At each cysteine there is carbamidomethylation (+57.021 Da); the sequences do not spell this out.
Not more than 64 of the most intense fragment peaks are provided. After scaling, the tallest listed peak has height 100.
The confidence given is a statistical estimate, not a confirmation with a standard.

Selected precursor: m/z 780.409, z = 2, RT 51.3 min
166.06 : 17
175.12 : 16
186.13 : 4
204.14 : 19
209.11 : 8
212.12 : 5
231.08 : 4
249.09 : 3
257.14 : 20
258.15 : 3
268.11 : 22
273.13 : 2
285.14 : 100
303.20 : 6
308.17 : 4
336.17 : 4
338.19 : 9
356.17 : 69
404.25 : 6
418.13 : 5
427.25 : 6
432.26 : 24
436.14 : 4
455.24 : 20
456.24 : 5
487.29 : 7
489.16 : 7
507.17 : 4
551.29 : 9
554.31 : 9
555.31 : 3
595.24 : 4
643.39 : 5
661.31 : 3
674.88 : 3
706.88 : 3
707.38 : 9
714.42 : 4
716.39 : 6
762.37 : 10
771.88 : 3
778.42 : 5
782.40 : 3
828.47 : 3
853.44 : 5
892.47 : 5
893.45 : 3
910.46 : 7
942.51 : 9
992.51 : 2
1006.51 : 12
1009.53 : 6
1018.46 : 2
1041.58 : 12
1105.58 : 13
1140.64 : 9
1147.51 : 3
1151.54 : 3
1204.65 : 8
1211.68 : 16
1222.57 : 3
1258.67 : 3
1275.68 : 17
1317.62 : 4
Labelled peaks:
186.13: y(2)-H2O+
204.14: y(2)+
209.11: HA internal
231.08: M(+15.99)T-H2O internal
249.09: M(+15.99)T internal
257.14: a(2)+
258.15: TVG internal
285.14: b(2)+
303.20: y(3)+
308.17: HAV internal
356.17: b(3)+
404.25: y(4)+
427.25: a(4)+
455.24: b(4)+
487.29: y(5)-CH4SO+
551.29: y(5)+
554.31: b(5)+
643.39: y(7)-CH4SO+
674.88: y(14)-CH4SO++
706.88: y(14)++
707.38: y(7)+
714.42: y(8)-CH4SO+
778.42: y(8)+
782.40: b(7)+
853.44: b(8)+
892.47: y(9)+
910.46: b(9)+
942.51: y(10)-CH4SO+
1006.51: y(10)+
1009.53: b(10)+
1041.58: y(11)-CH4SO+
1105.58: y(11)+
1140.64: y(12)-CH4SO+
1204.65: y(12)+
1211.68: y(13)-CH4SO+
1258.67: y(13)-NH3+
1275.68: y(13)+
Sequences that fit:
1) FHAVVNNAGVM(+15.99)TVGK (99%)
Mods: oxidation on M11
Cleavages seen: 13 of 14
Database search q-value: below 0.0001
Precursor neutral mass: 1558.803 Da
Order not fixed by the main ion series: G14-K15

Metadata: The sample under study is from Bombyx mori. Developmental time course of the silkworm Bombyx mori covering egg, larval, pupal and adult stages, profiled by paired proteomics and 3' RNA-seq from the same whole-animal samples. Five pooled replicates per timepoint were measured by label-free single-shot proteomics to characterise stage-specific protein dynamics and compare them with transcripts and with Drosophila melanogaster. Recorded for this sample: material: whole animal; time: egg, freshly laid (white); stage: egg. The sample was digested using trypsin. The instrument was Orbitrap Exploris 480, and the fragmentation method was HCD.